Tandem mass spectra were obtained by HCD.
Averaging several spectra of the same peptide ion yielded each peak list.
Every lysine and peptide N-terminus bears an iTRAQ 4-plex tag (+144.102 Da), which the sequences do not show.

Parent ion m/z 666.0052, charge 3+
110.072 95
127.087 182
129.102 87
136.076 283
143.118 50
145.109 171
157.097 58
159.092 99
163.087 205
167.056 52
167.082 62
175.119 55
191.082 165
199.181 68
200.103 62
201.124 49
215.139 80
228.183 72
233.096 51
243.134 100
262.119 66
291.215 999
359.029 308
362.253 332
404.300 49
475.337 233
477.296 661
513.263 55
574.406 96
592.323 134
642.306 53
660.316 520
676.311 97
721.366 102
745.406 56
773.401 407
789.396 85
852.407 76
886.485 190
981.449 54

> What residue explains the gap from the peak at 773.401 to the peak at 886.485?
The interval measures 113.084 and matches leucine or isoleucine (L/I), residue mass 113.084.

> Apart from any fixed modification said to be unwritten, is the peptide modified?
Reportable modification: yes; oxidation on M10.

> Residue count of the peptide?
14 residues.

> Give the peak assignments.
291.215 -> y1+, 477.296 -> y2+, 592.323 -> y3+, 721.366 -> y4+, 660.316 -> b5+, 773.401 -> b6+, 886.485 -> b7+, 513.263 -> b4-H2O+, 642.306 -> b5-H2O+, 745.406 -> a6+, 215.139 -> internal-EL-CO, 243.134 -> internal-EL, 159.092 -> W immonium, 145.109 -> tag ion

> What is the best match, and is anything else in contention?
* MGPTELLIEM(ox)EDWK (almost certain, 99%)

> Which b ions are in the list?
b5, b6 and b7.

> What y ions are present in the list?
y1, y2, y3 and y4.

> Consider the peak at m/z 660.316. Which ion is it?
m/z 660.316 represents b5+, namely the first 5 residues (MGPTE), charge 1+.